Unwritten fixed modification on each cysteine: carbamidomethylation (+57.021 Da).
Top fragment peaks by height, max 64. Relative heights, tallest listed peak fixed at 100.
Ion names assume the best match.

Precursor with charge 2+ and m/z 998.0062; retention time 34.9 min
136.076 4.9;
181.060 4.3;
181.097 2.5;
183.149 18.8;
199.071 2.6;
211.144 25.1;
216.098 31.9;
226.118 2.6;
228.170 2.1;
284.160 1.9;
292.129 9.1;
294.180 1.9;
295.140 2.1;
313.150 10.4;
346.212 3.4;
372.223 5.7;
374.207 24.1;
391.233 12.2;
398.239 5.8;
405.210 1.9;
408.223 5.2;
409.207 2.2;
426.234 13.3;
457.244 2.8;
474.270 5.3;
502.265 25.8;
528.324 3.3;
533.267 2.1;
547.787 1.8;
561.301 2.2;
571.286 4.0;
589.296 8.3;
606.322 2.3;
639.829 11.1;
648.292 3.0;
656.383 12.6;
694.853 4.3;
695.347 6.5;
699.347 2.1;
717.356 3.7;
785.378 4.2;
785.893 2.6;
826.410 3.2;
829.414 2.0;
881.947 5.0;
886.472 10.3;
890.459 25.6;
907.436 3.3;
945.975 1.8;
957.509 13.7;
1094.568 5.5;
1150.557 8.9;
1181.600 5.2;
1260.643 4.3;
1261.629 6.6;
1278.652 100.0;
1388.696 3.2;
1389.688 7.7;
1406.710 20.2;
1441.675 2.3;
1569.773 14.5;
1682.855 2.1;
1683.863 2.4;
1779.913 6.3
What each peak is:
372.223 y3
528.324 y4
656.383 y5
886.472 y7
957.509 y8
1094.568 y9
547.787 y9^2+
1181.600 y10
1278.652 y11
639.829 y11^2+
1406.710 y12
1569.773 y13
1682.855 y14
1779.913 y15
890.459 y15^2+
216.098 b2
313.150 b3
426.234 b4
589.296 b5
717.356 b6
1260.643 y11-H2O
1261.629 y11-NH3
1388.696 y12-H2O
1389.688 y12-NH3
694.853 y12-H2O^2+
695.347 y12-NH3^2+
881.947 y15-NH3^2+
945.975 y16-NH3^2+
199.071 b2-NH3
295.140 b3-H2O
408.223 b4-H2O
409.207 b4-NH3
571.286 b5-H2O
699.347 b6-H2O
398.239 a4
561.301 a5
183.149 internal-PL-CO
211.144 internal-PL
226.118 internal-QP
292.129 internal-YQ
374.207 internal-PLY
405.210 internal-LYQ
502.265 internal-QPLY
136.076 imm Y
1683.863 y14 isotope
Plausible peptides: {"SQPLYQPSHATEQRPQK": "almost certain"}
Modified residues: none; Calculated mass: 1993.9970 Da; Mass error: +0.4 ppm; Share of listed intensity explained: 87%; Source protein: Caprin-1 (CAPRIN1, Q14444); Location: 445-461; Protein's organism: Homo sapiens; Measured neutral mass: 1993.998 Da

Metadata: Taxon: Homo sapiens. Sample conditions: clinical group: histologically normal; time: fetal; material: brain; extract: basic reversed-phase peptide fractionation; method: basic reversed-phase fractionation, LTQ Orbitrap Elite; fraction: 21. The method of fragmentation was HCD.